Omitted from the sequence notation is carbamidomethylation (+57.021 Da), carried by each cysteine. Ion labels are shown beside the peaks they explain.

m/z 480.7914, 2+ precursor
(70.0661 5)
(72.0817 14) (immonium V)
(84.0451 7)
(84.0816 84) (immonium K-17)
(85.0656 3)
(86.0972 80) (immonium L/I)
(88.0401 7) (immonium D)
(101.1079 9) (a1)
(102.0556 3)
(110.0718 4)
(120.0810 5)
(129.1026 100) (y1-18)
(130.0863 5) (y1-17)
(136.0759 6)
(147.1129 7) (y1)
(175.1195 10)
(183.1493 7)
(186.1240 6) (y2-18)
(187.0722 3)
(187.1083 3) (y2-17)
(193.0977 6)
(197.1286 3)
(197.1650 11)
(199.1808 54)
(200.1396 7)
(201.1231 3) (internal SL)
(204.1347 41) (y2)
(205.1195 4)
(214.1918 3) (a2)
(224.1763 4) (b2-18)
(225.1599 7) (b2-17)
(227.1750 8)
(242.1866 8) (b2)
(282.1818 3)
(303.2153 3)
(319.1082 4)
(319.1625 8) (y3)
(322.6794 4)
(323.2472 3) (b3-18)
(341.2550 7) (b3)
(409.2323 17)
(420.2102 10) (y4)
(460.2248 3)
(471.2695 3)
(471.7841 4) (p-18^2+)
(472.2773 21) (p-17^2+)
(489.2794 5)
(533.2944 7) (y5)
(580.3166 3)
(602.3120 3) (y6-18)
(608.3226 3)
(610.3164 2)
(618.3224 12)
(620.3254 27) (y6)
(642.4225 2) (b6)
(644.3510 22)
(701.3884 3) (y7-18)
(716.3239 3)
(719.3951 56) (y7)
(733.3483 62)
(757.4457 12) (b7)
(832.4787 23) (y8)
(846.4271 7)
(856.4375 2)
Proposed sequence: KLVSLTDGK (prob. 0.99)
Molecular formula: C42H77N11O14
Calculated monoisotopic mass: 959.5651 Da
Error: +3.2 ppm
Backbone bonds with an ion: 8 of 8
Neutral mass: 959.568 Da
Specificity: one end was not made by the enzyme

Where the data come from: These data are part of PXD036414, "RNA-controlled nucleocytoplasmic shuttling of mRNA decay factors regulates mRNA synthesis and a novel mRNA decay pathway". The sample originates from Saccharomyces cerevisiae. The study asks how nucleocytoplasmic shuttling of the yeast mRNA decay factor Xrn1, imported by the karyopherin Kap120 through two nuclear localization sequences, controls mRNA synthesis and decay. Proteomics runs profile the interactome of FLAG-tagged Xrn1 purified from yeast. Experimental condition: treatment: anti-FLAG pull-down (bait Xrn1-FLAG); extract: SDS-PAGE in-gel tryptic digest. The protease used was trypsin. Which instrument and fragmentation? Q Exactive and HCD.